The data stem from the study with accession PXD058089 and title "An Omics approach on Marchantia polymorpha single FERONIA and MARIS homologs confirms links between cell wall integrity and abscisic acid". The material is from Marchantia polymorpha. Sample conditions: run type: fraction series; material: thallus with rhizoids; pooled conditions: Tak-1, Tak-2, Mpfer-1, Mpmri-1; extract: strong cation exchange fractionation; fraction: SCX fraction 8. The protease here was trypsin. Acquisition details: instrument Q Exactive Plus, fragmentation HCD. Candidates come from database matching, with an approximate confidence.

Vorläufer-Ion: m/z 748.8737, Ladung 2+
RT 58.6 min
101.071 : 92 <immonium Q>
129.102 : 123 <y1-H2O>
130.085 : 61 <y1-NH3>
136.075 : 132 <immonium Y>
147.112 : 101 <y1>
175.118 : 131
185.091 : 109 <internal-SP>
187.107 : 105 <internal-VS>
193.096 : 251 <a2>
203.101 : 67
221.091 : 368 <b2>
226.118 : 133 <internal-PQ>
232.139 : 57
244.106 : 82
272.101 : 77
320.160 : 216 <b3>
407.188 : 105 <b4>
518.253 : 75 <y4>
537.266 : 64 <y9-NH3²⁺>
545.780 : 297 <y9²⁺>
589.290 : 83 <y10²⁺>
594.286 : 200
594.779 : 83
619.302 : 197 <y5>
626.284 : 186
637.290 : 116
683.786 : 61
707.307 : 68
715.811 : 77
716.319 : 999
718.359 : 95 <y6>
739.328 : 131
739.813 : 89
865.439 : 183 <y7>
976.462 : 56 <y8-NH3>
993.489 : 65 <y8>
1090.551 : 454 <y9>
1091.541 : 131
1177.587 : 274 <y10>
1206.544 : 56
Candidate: GYVSPQFVTNQEK, 0.99
Modified residues: none | Molecular formula: C67H101N17O22 | Calculated mass: 1495.7307 Da | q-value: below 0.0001 | Organism: Marchantia polymorpha